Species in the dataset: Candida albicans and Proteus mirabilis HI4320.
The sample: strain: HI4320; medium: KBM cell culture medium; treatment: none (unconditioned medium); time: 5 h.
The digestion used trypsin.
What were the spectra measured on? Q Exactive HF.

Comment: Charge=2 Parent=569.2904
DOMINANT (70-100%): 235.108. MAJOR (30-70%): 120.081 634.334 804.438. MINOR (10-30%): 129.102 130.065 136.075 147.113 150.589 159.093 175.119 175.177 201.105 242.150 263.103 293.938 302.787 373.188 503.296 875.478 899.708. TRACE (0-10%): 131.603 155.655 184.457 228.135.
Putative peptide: DFAGLMLQSR
Certainty: very strong, 99%
Mods: none
Precursor mass error: +1.2 ppm
Matched intensity: 64%
Cleavages seen: 5 of 9
Taxon: Proteus mirabilis
Neutral mass: 1136.566 Da
Assigned peaks: 175.119 is y1, 503.296 is y4, 634.334 is y5, 804.438 is y7, 875.478 is y8, 263.103 is b2, 235.108 is a2, 242.150 is int. LQ, 373.188 is int. MLQ, 120.081 is immonium F